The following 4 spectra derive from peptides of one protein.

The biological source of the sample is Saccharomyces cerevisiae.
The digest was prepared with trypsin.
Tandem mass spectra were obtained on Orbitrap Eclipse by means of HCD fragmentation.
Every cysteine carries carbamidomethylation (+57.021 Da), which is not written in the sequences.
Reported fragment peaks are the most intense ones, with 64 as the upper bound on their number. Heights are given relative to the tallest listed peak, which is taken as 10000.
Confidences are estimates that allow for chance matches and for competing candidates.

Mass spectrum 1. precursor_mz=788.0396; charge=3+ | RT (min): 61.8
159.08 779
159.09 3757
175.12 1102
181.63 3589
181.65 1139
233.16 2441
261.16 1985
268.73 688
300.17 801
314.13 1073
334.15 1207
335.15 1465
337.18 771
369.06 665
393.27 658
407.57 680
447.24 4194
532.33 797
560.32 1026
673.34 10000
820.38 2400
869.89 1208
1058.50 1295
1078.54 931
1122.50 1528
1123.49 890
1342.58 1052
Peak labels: 159.09 imm W, 175.12 y1, 233.16 a2, 261.16 b2, 300.17 internal WL, 314.13 internal PDT, 334.15 internal FW, 335.15 y2, 337.18 y5(2+), 447.24 b3, 532.33 a4, 560.32 b4, 673.34 y5, 820.38 y6, 1058.50 y9-CH4SO, 1122.50 y9, 1342.58 y11
Peptide call: IFWLPDTFGYSSQM[+15.9949]PQLCR, 0.99

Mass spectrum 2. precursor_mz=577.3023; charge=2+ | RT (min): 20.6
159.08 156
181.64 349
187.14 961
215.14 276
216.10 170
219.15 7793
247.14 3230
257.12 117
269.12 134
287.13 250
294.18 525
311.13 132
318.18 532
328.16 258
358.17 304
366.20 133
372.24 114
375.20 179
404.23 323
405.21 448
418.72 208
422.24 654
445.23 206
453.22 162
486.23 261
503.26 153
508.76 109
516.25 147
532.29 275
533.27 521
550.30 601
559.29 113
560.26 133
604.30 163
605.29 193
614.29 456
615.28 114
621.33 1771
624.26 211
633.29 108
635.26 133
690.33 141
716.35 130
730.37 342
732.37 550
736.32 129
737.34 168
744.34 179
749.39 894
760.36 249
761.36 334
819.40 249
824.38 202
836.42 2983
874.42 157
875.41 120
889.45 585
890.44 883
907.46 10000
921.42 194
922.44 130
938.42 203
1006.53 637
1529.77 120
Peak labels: 159.08 internal AS, 216.10 internal SQ, 219.15 a2, 247.14 b2, 257.12 internal QQ, 269.12 internal ASQ-H2O, 287.13 internal ASQ, 294.18 y2, 318.18 b3, 328.16 internal QAQ, 358.17 internal ASQA, 375.20 y6(2+), 404.23 y3-H2O, 405.21 b4, 418.72 y7(2+), 422.24 y3, 445.23 y8-H2O(2+), 532.29 y4-H2O, 533.27 b5, 550.30 y4, 621.33 y5, 732.37 b7, 749.39 y6, 819.40 y7-NH3, 836.42 y7, 889.45 y8-H2O, 890.44 y8-NH3, 907.46 y8, 1006.53 y9
Peptide call: FVASQAQQFK, 0.99

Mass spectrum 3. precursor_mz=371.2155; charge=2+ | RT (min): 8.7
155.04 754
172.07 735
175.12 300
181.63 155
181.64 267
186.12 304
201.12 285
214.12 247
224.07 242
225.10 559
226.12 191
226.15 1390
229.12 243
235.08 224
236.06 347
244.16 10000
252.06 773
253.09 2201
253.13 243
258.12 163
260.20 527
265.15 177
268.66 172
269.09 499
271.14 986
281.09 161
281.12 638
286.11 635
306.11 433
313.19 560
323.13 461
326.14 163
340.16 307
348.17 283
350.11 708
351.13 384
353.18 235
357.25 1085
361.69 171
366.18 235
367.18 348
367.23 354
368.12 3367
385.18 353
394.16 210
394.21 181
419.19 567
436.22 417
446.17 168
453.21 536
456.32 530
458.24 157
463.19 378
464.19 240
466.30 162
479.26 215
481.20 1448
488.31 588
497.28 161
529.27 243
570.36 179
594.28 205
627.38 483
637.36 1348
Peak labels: 155.04 b2-NH3, 172.07 b2, 226.15 y2-H2O, 244.16 y2, 258.12 a3, 269.09 b3-NH3, 271.14 internal GNV, 286.11 b3, 357.25 y3, 367.18 b4-H2O, 385.18 b4, 456.32 y4, 570.36 y5, 627.38 y6
Peptide call: NGNVIPK, 0.99

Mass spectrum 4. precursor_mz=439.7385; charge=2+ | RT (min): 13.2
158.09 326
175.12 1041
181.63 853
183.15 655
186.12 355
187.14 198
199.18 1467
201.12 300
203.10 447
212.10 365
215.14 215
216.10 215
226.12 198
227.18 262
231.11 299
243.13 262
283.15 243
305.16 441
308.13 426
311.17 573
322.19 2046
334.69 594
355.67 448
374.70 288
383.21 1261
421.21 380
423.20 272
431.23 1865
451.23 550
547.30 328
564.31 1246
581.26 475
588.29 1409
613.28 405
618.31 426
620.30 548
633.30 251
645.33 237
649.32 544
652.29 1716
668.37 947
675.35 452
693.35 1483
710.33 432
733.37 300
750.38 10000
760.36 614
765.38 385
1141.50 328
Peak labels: 158.09 y1-NH3, 175.12 y1, 186.12 b2, 215.14 internal EL-CO, 243.13 internal EL, 305.16 y2-NH3, 322.19 y2, 431.23 prec-NH3(2+), 451.23 y3, 564.31 y4, 675.35 y5-H2O, 693.35 y5, 750.38 y6
Peptide call: KGELEFR, 0.99

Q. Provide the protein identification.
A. Alpha-mannosidase (AMS1, P22855).

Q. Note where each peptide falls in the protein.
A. KGELEFR (87-93), FVASQAQQFK (333-342), IFWLPDTFGYSSQMPQLCR (406-424), NGNVIPK (525-531).

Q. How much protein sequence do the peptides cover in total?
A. Out of 1083 residues, 43; that is 4%.